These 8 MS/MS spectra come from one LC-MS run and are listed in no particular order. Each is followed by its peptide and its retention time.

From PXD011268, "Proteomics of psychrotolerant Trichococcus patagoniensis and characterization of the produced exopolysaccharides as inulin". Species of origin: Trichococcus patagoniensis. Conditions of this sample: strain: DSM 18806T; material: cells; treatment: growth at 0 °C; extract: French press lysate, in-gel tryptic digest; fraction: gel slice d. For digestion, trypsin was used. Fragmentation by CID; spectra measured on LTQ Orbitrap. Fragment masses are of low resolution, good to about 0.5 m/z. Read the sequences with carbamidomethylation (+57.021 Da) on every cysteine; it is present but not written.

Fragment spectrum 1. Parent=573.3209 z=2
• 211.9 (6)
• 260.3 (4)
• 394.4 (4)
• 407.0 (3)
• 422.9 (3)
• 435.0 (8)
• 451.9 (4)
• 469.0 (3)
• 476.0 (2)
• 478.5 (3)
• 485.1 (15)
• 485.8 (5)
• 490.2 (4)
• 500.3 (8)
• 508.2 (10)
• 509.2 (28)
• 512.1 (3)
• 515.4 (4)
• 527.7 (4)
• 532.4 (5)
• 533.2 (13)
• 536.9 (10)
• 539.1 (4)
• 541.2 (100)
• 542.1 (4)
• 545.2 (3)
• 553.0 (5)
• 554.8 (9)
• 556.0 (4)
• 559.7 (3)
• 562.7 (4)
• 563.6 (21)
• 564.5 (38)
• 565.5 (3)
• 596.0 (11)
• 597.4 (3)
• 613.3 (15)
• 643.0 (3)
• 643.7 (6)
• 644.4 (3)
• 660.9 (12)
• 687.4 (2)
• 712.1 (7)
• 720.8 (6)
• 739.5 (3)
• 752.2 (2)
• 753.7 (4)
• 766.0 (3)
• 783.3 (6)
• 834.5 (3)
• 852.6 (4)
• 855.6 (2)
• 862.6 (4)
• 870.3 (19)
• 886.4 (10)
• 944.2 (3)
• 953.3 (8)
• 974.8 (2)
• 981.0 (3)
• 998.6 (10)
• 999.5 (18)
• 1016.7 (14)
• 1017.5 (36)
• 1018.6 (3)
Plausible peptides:
1. KM[+15.9949]SAVQPQIK - 99%
Ion assignments:
* 485.1 = y4+
* 613.3 = y5+
* 783.3 = y7+
* 870.3 = y8+
* 1017.5 = y9+
* 509.2 = y9++
* 533.2 = b5+
* 886.4 = b8+
* 999.5 = b9+
* 564.5 = precursor-H2O++
* 1018.6 = y9+ iso1
RT (min): 10.3

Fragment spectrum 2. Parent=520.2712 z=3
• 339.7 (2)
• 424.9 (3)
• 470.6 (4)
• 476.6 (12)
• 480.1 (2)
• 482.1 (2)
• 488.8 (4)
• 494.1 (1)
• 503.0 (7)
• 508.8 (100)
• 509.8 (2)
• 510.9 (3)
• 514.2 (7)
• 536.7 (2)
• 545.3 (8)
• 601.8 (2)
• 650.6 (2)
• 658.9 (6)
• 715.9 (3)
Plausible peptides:
1. QNNLIQRHHREN - 99%
Ion assignments:
* 424.9 = y6++
* 488.8 = y7++
* 545.3 = y8++
* 658.9 = y10++
* 715.9 = y11++
* 503.0 = b8++
* 476.6 = b11+++
RT (min): 7.2

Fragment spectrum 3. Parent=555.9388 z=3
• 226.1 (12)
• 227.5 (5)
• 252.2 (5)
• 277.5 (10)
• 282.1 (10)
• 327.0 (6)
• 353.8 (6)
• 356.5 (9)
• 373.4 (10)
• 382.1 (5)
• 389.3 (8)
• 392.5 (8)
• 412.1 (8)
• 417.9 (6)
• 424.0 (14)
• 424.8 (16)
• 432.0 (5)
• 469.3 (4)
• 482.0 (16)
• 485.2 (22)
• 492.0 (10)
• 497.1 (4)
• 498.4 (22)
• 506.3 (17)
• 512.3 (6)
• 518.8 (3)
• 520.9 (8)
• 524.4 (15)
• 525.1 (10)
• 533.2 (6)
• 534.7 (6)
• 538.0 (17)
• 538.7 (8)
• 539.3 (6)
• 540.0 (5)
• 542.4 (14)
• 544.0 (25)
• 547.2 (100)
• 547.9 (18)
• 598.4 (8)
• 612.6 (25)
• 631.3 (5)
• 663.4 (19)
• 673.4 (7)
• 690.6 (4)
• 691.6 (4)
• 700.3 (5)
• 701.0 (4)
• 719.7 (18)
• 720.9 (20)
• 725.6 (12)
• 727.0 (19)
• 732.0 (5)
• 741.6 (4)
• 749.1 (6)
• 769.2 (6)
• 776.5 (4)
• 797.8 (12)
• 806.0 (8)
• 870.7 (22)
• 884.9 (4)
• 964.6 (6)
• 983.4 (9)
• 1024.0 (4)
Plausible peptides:
1. LNITLECTECKER - 99%
Ion assignments:
* 492.0 = y7++
* 612.6 = y9++
* 663.4 = y10++
* 719.7 = y11++
* 538.0 = b9++
* 547.2 = y8-H2O++
RT (min): 24.0

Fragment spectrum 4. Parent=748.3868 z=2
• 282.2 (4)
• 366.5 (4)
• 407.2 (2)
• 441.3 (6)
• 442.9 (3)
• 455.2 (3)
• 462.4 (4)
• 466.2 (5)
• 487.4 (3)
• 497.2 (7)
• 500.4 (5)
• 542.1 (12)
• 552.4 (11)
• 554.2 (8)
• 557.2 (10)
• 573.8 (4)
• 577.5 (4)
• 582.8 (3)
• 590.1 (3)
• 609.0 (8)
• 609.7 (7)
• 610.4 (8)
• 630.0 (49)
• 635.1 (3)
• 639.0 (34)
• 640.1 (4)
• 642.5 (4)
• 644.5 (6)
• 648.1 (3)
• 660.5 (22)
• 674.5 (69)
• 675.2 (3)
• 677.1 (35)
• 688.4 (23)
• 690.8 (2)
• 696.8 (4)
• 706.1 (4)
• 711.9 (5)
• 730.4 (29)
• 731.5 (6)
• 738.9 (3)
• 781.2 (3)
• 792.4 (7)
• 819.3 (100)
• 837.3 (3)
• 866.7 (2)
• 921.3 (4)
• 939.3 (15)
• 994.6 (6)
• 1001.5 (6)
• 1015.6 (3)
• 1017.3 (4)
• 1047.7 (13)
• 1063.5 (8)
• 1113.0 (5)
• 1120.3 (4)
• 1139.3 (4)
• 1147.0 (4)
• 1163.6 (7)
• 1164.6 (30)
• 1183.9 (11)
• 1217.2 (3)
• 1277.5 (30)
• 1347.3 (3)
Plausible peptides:
1. SRIM[+15.9949]ALMPFTLAE - 98%
Ion assignments:
* 677.1 = y6+
* 921.3 = y8+
* 688.4 = b6+
* 819.3 = b7+
* 1063.5 = b9+
* 1164.6 = b10+
* 1277.5 = b11+
* 557.2 = b5-H2O+
RT (min): 46.0

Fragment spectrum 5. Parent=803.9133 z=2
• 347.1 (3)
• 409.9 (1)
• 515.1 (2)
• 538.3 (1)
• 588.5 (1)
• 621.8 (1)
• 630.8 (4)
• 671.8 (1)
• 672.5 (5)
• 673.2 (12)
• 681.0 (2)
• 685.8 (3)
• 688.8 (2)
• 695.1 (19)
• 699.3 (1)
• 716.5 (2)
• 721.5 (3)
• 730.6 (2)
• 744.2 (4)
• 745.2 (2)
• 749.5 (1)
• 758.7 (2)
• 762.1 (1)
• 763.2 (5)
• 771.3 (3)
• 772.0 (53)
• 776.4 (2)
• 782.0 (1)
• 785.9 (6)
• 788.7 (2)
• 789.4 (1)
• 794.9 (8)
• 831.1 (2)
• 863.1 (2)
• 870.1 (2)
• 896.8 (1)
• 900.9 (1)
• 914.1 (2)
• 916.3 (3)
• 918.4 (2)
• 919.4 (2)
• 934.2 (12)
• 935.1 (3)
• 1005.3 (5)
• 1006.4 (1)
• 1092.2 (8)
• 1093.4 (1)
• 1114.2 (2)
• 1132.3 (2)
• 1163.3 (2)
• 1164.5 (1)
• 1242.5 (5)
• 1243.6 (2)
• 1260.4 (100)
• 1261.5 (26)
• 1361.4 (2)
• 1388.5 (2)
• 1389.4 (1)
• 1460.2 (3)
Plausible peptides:
1. M[+15.9949]AKPASSSSAPTQTVK - 99%
Ion assignments:
* 673.2 = y6+
* 744.2 = y7+
* 831.1 = y8+
* 918.4 = y9+
* 1005.3 = y10+
* 1092.2 = y11+
* 1163.3 = y12+
* 695.1 = y14++
* 515.1 = b5+
* 776.4 = b8+
* 863.1 = b9+
* 934.2 = b10+
* 1132.3 = b12+
* 916.3 = b10-H2O+
* 1114.2 = b12-H2O+
* 1260.4 = y13+ or b13+
* 794.9 = precursor-H2O++
* 745.2 = y7+ iso1
* 935.1 = b10+ iso1
* 1006.4 = y10+ iso1
* 1093.4 = y11+ iso1
RT (min): 7.7

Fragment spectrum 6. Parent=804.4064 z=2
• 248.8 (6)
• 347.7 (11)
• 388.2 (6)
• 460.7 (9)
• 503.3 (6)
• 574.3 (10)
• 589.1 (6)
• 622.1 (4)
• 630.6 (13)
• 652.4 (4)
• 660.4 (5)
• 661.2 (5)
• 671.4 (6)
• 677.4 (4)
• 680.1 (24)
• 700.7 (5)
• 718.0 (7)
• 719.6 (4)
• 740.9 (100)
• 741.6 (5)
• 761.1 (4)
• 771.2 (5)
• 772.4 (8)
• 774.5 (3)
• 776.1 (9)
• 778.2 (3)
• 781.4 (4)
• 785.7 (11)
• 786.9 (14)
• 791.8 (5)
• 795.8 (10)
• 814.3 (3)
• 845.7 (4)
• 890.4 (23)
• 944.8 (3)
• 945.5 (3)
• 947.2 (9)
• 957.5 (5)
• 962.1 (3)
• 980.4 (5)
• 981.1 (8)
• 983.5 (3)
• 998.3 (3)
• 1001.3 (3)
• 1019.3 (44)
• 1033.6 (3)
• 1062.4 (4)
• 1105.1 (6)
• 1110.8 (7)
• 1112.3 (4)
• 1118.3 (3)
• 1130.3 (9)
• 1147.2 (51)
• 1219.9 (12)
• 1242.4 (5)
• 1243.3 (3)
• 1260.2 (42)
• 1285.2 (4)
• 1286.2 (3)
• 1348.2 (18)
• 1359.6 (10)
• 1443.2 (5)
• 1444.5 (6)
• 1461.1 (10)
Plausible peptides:
1. TFVIQENDSADQLK - 99%
Ion assignments:
* 388.2 = y3+
* 776.1 = y7+
* 890.4 = y8+
* 1019.3 = y9+
* 1147.2 = y10+
* 1260.2 = y11+
* 630.6 = y11++
* 1359.6 = y12+
* 680.1 = y12++
* 248.8 = b2+
* 347.7 = b3+
* 589.1 = b5+
* 718.0 = b6+
* 947.2 = b8+
* 1105.1 = b10+
* 1348.2 = b12+
* 1001.3 = y9-H2O+
* 1130.3 = y10-NH3+
* 1242.4 = y11-H2O+
* 814.3 = b7-H2O+
* 1444.5 = b13-NH3+
* 574.3 = y5+ or y10++
RT (min): 27.0

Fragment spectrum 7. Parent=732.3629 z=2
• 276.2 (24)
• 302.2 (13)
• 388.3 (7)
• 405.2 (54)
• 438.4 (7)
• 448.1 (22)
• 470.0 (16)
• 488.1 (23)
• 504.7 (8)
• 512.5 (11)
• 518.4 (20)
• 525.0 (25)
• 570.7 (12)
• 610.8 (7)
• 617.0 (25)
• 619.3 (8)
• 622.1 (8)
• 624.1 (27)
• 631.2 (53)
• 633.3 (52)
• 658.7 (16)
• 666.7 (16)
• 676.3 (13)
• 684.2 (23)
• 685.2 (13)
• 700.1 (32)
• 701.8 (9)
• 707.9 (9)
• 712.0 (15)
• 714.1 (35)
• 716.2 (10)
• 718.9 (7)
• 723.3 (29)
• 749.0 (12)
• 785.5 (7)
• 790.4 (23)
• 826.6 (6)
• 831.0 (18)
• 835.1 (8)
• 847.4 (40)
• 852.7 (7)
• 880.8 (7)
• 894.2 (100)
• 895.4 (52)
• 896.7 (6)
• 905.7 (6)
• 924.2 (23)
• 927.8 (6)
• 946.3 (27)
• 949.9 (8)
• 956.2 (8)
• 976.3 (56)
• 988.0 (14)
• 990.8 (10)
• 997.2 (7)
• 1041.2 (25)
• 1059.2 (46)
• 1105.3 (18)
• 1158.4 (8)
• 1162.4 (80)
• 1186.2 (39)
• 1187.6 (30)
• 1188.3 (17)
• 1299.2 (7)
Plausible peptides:
1. MAVGEELTDIETR - 99%
Ion assignments:
* 276.2 = y2+
* 405.2 = y3+
* 518.4 = y4+
* 633.3 = y5+
* 847.4 = y7+
* 976.3 = y8+
* 1105.3 = y9+
* 1162.4 = y10+
* 631.2 = y11++
* 666.7 = y12++
* 302.2 = b3+
* 488.1 = b5+
* 617.0 = b6+
* 946.3 = b9+
* 1059.2 = b10+
* 716.2 = y6-H2O+
* 470.0 = b5-H2O+
* 723.3 = precursor-H2O++
RT (min): 32.3

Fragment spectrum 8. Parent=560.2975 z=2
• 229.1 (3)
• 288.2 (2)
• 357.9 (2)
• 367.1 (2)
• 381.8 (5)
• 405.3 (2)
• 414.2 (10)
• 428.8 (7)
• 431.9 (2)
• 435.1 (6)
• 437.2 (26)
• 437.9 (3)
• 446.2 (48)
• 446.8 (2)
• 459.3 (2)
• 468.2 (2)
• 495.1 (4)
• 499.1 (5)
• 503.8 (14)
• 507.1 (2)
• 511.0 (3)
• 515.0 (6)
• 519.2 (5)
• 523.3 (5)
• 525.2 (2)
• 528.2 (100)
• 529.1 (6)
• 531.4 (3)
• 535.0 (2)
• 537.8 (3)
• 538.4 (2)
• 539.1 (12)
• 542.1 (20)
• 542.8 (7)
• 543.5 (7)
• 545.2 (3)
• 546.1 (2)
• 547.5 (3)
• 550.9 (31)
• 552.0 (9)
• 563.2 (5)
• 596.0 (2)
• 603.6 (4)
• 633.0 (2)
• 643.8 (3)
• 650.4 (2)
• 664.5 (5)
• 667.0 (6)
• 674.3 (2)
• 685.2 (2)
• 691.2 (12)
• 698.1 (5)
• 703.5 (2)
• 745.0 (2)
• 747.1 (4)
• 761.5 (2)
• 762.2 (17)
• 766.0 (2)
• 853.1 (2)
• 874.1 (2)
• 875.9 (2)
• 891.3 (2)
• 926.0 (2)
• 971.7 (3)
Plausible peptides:
1. IDEAQKM[+15.9949]LR - 99%
Ion assignments:
* 288.2 = y2+
* 435.1 = y3+
* 563.2 = y4+
* 691.2 = y5+
* 762.2 = y6+
* 891.3 = y7+
* 446.2 = y7++
* 503.8 = y8++
* 229.1 = b2+
* 685.2 = b6+
* 545.2 = y4-H2O+
* 674.3 = y5-NH3+
* 437.2 = y7-H2O++
* 539.1 = b5-H2O+
* 550.9 = precursor-H2O++
RT (min): 9.9